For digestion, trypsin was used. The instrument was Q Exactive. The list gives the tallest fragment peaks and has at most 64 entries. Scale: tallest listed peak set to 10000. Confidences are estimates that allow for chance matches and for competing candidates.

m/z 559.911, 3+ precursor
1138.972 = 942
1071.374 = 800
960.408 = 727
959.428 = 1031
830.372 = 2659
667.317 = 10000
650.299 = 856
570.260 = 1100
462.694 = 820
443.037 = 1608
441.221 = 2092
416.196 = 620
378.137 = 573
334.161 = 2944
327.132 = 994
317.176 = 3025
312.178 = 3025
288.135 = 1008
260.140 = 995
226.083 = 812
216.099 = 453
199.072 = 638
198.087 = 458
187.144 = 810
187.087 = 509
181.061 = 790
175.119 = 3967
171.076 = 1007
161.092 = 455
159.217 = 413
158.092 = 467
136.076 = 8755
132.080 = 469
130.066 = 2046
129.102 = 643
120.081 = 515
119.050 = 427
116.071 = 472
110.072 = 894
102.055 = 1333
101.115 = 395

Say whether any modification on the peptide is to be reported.
The answer is no.

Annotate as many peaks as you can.
175.119 [y1] | 312.178 [y2] | 441.221 [y3] | 570.260 [y4] | 667.317 [y5] | 334.161 [y5++] | 830.372 [y6] | 959.428 [y7] | 158.092 [y1-NH3] | 226.083 [b2-H2O] | 327.132 [b3-H2O] | 102.055 [a1] | 216.099 [a2] | 260.140 [internal TW-CO] | 288.135 [internal TW] | 110.072 [Imm-H] | 136.076 [Imm-Y]

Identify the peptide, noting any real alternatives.
ENTSTWEYPEEHR
Posterior probability: 0.99

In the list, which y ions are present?
y1, y2, y3, y4, y5, y6 and y7.

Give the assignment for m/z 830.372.
m/z 830.372 is y6: the last 6 residues (YPEEHR), charge 1+.